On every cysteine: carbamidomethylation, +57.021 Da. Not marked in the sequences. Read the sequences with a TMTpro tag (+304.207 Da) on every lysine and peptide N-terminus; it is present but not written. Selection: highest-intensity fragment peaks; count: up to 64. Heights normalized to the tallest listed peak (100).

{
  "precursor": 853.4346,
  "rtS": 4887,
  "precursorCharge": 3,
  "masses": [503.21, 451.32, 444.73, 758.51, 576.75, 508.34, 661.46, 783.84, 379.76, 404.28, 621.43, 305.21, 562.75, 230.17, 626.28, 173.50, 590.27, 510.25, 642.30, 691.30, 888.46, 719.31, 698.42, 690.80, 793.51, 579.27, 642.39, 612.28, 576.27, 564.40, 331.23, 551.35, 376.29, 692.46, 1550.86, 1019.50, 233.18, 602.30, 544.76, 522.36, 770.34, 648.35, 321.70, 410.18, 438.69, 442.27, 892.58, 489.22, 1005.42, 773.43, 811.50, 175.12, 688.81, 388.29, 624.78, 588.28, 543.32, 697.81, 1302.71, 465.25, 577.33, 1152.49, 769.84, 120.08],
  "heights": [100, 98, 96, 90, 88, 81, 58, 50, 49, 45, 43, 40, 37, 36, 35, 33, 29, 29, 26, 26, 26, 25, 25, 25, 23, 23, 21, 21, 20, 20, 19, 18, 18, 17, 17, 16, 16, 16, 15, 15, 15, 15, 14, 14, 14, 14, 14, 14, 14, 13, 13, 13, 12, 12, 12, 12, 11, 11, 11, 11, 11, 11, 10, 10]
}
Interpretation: HTVMDMCSQVFCPPLK, probability 99%
Mods: only the fixed ones | Elemental formula: C99[13C]14H182N24[15N]4O30S4 | Monoisotopic mass: 2557.2811 Da | Cleavages seen: 12 of 15 | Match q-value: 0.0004 | Observed mass: 2557.282 Da
Labelled peaks: 120.08 -> Imm-F; 305.21 -> tag ion; 321.70 -> b3^2; 331.23 -> y3^2; 379.76 -> y4^2; 442.27 -> b1; 444.73 -> b5^2; 451.32 -> y1; 510.25 -> b6^2; 543.32 -> b2; 564.40 -> y2; 590.27 -> b7^2; 624.78 -> b8-18^2; 642.39 -> b3; 661.46 -> y3; 688.81 -> b9-18^2; 697.81 -> b9^2; 758.51 -> y4; 773.43 -> b4; 888.46 -> b5; 1019.50 -> b6
Probable co-eluting peptide: CHGCGEFVEGEVVTALGK, charge 3, m/z 853.11; its peaks: 508.34 -> y2; 602.30 -> b2; 621.43 -> y3; 692.46 -> y4; 793.51 -> y5; 892.58 -> y6; 1005.42 -> b6; 1152.49 -> b7

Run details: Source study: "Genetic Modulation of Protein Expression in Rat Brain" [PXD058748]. The specimen is from Rattus norvegicus. Recorded for this sample: material: whole brain. Protease for the digest: trypsin. Setup: Orbitrap Fusion, HCD.